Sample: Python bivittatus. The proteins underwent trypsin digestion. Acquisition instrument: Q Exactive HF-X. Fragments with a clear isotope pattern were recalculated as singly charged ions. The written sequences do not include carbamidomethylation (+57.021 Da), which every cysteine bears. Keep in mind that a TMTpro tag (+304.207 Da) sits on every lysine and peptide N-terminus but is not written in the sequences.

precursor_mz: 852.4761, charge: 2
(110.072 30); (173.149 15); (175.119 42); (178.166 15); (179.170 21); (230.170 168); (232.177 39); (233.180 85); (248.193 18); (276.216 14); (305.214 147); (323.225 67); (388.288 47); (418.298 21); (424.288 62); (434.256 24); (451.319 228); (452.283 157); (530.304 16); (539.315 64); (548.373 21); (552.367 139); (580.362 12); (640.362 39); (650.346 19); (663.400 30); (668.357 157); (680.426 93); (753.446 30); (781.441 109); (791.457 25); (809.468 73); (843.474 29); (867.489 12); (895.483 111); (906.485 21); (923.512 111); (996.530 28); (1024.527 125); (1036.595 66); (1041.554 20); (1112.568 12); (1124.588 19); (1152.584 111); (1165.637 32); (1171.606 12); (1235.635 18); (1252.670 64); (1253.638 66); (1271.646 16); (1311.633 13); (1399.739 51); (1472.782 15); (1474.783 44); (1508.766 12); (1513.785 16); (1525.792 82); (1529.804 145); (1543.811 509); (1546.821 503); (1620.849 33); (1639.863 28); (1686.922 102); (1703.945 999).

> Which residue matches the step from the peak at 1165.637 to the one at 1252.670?
Spacing 87.033 -> serine (S), residue mass 87.032.

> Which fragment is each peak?
y1+ +K at 451.319, y2+ +T at 552.367, y3+ +Q at 680.426, y4+ +E at 809.468, y5+ +N at 923.512, y6+ +L at 1036.595, y7+ +E at 1165.637, y8+ +S at 1252.670, b1+ +F at 452.283, b2+ +S at 539.315, b3+ +E at 668.357, b4+ +L at 781.441, b5+ +N at 895.483, b6+ +E at 1024.527, b7+ +Q at 1152.584, b8+ +T at 1253.638, y3-NH3+ at 663.400, y4-H2O+ at 791.457, y5-NH3+ at 906.485, b3-H2O+ at 650.346, a1+ at 424.288, a3+ at 640.362, a4+ at 753.446, a5+ at 867.489, a6+ at 996.530, a7+ at 1124.588, p-H2O++ at 843.474, p+ at 1703.945, intact tag at 305.214

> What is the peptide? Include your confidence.
FSELNEQTK
Reliability: confident, 99%

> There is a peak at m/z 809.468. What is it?
Peak at m/z 809.468, assigned y4+: the last 4 residues (EQTK), charge 1+.